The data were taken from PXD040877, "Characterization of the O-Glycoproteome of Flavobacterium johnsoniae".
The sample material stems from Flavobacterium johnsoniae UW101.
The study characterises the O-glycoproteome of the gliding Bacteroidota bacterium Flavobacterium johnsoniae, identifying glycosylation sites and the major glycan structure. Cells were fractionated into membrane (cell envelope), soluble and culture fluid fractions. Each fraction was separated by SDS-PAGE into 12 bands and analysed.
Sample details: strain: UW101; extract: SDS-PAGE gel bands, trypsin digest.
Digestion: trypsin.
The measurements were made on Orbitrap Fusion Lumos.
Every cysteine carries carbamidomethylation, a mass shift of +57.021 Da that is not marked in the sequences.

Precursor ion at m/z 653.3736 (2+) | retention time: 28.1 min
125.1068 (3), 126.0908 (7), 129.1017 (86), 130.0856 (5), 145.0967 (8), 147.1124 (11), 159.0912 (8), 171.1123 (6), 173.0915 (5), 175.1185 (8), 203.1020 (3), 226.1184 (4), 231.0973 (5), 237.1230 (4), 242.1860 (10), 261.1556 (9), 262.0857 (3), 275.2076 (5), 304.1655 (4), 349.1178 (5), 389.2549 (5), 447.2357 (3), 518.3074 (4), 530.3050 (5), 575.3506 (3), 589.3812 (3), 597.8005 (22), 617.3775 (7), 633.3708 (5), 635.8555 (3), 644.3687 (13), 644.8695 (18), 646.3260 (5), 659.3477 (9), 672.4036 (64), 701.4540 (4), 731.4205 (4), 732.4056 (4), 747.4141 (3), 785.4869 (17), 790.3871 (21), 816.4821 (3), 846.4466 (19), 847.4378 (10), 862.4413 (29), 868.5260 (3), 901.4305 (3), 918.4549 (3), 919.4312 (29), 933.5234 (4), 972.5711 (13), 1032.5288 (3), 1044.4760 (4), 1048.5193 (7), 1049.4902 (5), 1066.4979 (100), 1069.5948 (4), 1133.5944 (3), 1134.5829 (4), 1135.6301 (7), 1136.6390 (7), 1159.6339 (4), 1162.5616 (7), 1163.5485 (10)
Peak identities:
| m/z | ion |
|---|---|
| 129.10 | y1-H2O |
| 130.09 | y1-NH3 |
| 147.11 | y1 |
| 171.11 | b1 |
| 275.21 | y2 |
| 644.37 | parent-H2O^2 |
| 644.87 | parent-H2O^2 13C |
| 701.45 | y6 |
| 816.48 | y7 |
| 901.43 | b8-NH3 |
| 918.45 | b8 |
| 972.57 | y9 |
| 1135.63 | y10 |
| 1136.64 | y10 13C |
| 1159.63 | b10 |
Match: (ac)-KYGVDALEIKK - outside chance; K(ac)YGVDALEIKK - outside chance
Measured neutral mass: 1304.733 Da